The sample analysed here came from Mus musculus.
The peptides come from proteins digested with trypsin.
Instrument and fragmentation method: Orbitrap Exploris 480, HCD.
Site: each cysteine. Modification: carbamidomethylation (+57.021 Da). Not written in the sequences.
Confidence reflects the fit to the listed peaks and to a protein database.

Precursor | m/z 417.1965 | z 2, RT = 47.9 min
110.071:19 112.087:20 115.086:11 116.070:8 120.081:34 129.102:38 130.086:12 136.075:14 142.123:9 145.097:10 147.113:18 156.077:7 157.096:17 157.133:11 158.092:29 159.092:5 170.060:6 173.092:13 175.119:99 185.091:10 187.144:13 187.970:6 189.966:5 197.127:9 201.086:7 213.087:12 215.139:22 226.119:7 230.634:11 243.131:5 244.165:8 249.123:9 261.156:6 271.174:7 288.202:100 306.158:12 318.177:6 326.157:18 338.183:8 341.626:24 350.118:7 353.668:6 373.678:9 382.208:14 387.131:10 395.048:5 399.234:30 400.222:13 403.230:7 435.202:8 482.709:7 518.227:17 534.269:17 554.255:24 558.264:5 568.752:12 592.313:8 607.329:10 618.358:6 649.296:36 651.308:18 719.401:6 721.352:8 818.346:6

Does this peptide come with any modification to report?
No, none to report.

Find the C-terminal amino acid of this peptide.
R (arginine).

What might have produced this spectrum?
SPDVEMR
Confidence: very high

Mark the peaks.
112.087  imm(R-NH3)
157.096  a2
158.092  y1-NH3
175.119  y1
185.091  b2
306.158  y2
373.678  y6²⁺
435.202  y3
534.269  y4
649.296  y5

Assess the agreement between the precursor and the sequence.
Theoretical m/z = 417.1947, thus error = +4.2 ppm.

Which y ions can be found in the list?
y1, y2, y3, y4, y5 and y6.

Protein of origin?
U3 small nucleolar RNA-associated protein 6 homolog (Utp6, Q8VCY6), residues 419 to 425.